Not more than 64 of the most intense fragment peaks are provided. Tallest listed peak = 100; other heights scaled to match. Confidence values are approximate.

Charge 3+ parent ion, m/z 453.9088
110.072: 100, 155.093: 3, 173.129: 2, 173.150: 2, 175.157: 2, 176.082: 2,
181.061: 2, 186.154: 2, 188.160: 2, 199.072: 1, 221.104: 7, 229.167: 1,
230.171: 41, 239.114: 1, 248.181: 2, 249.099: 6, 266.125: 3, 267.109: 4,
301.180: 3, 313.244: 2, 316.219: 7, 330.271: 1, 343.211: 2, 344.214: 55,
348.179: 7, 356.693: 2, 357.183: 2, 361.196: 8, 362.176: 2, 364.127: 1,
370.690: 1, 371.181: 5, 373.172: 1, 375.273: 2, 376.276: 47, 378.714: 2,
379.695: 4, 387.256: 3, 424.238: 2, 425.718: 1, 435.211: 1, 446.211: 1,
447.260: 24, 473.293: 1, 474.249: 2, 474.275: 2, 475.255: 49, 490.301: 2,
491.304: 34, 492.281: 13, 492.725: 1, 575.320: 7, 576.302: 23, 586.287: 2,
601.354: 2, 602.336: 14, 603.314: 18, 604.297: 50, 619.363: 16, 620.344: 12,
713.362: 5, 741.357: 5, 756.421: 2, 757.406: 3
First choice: (tmt)-NMQ(deam)HQN(deam)K(tmt)
Certainty: 99%
Formula: C51[13C]8H96N14[15N]2O18S
Calculated monoisotopic mass: 1358.7018 Da
Mass error: +2.0 ppm
Cleavages seen: 6 of 6
From protein: Transmembrane and coiled-coil domain-containing protein 3 (Tmco3, Q8BH01)
Species: Mus musculus
Residues the ladder does not order: none
Peak labels: 376.276: y_1 +K(tmt); 491.304: y_2 +N(deam); 619.363: y_3 +Q; 756.421: y_4 +H; 378.714: y_4++; 344.214: b_1 +(tmt)-N; 475.255: b_2 +M; 604.297: b_3 +Q(deam); 741.357: b_4 +H; 371.181: b_4++; 435.211: b_5++ +Q; 492.725: b_6++ +N(deam); 473.293: y_2-H2O; 474.275: y_2-NH3; 601.354: y_3-H2O; 602.336: y_3-NH3; 586.287: b_3-H2O; 362.176: b_4-H2O++; 316.219: a_1; 447.260: a_2; 576.302: a_3; 713.362: a_4; 239.114: Q(deam)H-CO internal; 266.125: HQ internal; 267.109: Q(deam)H internal; 110.072: imm H; 230.171: cleaved tag

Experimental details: Organism: Mus musculus. Sample conditions: strain: C57BL/6J; material: pancreatic islets.